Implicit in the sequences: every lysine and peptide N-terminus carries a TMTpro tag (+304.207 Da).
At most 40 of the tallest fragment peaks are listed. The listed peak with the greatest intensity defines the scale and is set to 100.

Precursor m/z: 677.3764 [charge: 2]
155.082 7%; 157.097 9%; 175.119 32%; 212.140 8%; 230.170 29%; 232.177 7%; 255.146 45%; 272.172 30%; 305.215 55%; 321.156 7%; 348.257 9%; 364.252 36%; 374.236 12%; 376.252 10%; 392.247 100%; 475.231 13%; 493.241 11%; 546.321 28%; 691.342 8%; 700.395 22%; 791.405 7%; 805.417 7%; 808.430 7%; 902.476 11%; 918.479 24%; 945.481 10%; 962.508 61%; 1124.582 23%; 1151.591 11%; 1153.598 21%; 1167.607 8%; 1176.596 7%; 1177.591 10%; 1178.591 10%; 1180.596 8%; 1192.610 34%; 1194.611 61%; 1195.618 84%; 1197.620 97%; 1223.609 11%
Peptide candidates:
#1 SPGPGPSPTPR, probability 99%
Modifications: only the fixed ones
Chemical formula: C53[13C]7H97N15[15N]2O18
Calculated mass: 1352.7373 Da
Explained intensity: 45%
Cleavages seen: 5 of 10
Observed mass: 1352.738 Da
Fragment ions:
b1+ 392.247
y10+ 962.508
cleaved tag 305.215
y2-NH3+ 255.146
a1+ 364.252
y1+ 175.119
y2+ 272.172
b3+ 546.321
b5+ 700.395
int. PGPGPS 493.241
y10-NH3+ 945.481
y8+ 808.430
y8-NH3+ 791.405

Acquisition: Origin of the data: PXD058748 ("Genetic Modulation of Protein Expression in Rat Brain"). In terms of species, the sample is from Rattus norvegicus. Sample conditions: material: whole brain. The proteins underwent trypsin digestion. The mass spectrometer used was Orbitrap Fusion, with HCD as the fragmentation method.